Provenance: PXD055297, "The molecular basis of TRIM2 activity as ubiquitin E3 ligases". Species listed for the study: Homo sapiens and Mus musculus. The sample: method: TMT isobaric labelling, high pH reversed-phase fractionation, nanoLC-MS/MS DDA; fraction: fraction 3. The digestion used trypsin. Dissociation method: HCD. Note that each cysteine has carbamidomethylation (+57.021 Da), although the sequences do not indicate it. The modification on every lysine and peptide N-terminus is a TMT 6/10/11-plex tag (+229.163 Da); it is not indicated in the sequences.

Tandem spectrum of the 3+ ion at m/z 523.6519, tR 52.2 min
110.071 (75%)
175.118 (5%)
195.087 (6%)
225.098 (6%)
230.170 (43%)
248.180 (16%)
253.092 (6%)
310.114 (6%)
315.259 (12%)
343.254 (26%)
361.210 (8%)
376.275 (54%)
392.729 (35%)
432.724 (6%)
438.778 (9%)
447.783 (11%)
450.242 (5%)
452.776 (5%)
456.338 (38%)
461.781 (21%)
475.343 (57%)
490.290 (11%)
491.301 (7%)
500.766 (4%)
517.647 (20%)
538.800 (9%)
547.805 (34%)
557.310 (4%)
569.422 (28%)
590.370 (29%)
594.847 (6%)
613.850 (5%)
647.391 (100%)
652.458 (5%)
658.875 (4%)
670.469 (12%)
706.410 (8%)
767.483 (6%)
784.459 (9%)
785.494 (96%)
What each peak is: y1 = 376.28 | y2 = 475.34 | y3 = 590.37 | y4 = 647.39 | y5²⁺ = 392.73 | y6²⁺ = 450.24 | y7²⁺ = 500.77 | y8²⁺ = 557.31 | y9²⁺ = 613.85 | b1 = 343.25 | b2 = 456.34 | b3 = 569.42 | b4 = 670.47 | b5 = 785.49 | b6²⁺ = 461.78 | b7²⁺ = 490.29 | b8²⁺ = 547.81 | b4-H2O = 652.46 | b5-H2O = 767.48 | b6-H2O²⁺ = 452.78 | b8-H2O²⁺ = 538.80 | a1 = 315.26 | p-H2O³⁺ = 517.65 | internal HG = 195.09 | internal DH-CO = 225.10 | internal DH = 253.09 | internal DHG = 310.11 | immonium H = 110.07 | tag ion = 230.17
First choice: ILLTDHGDVK, probability 99%
Theoretical neutral mass: 1567.9339 Da | Share of listed intensity explained: 90% | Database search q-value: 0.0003 | Termini: one end was not made by the enzyme | Order taken from the database: none